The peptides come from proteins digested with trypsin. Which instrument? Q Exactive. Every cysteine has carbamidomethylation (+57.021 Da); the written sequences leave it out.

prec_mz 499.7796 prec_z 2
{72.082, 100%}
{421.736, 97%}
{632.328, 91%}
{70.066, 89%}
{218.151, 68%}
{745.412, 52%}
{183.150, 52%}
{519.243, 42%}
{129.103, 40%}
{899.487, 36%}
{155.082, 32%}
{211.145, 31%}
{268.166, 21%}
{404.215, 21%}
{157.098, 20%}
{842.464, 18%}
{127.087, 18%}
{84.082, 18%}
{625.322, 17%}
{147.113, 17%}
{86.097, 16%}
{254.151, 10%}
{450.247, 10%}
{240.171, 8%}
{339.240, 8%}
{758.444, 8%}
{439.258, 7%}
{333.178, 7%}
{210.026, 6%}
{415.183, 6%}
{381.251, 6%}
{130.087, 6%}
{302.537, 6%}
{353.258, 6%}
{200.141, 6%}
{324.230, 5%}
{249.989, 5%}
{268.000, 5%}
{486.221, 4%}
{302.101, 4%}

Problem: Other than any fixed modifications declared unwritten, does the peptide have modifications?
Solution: None.

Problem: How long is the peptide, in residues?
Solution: Residue count: 10.

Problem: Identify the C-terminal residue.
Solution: Lysine, written K.

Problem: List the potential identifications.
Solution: VGPLLDADAK
Confidence in the match: 99%
Other candidates: none close

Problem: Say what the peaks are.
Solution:
  70.07 Imm-P
  72.08 Imm-V
  84.08 Imm-K-NH3
  86.10 Imm-L/I
  127.09 int(GP-CO)
  129.10 a2
  130.09 y1-NH3
  147.11 y1
  155.08 int(GP)
  157.10 b2
  183.15 int(PL-CO)
  200.14 y2-H2O
  211.15 int(PL)
  218.15 y2
  254.15 b3
  268.17 int(GPL)
  302.10 int(DAD)
  324.23 int(PLL)
  333.18 y3
  381.25 int(GPLL)
  404.22 y4
  415.18 int(LDAD)
  421.74 y8(2+)
  439.26 int(PLLD)
  450.25 y9(2+)
  519.24 y5
  625.32 int(PLLDAD)
  632.33 y6
  745.41 y7
  842.46 y8
  899.49 y9